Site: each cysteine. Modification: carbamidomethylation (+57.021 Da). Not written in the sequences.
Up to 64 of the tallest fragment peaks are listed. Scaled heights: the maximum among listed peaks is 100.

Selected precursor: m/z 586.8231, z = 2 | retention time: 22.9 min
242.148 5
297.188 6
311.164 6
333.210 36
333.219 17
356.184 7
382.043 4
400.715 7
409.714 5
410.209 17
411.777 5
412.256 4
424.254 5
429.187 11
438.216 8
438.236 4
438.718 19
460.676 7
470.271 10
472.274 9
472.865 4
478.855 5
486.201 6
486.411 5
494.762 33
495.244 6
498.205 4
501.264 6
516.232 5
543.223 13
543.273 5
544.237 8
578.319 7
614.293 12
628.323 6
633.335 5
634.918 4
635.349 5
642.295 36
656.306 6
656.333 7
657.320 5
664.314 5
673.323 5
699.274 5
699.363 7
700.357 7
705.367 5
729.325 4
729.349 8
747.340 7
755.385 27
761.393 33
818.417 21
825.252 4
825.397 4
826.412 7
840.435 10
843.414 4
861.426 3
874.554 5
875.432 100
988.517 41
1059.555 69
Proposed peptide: IALGGGAYHVSK
Estimated probability: 99%
Error: -2.8 ppm
Matched intensity: 52%
Backbone bonds with an ion: 8 of 11
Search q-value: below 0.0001
Source protein: TonB-dependent receptor (CCNA_00028, A0A0H3C5S7)
Location: 686-697
Stretches of unproven order: G6-A7, V10-K12
Matched peaks: y9 875.432; y11 1059.555; y10 988.517; y3 333.210; y7 761.393; y10 2+ 494.762; y8 818.417; internal-GAYH 429.187; b9 840.435; y4 470.271; y9 2+ 438.216; parent-NH3 2+ 578.319; internal-ALG 242.148; y8 2+ 409.714; y5 633.335; b5 412.256

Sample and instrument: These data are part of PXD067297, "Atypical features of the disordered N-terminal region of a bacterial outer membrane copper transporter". Sampled organism(s): Caulobacter vibrioides NA1000. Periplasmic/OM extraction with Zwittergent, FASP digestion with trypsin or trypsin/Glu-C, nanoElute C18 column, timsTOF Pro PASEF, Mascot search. Peptides were produced with trypsin as the protease. What were the spectra measured on? timsTOF Pro.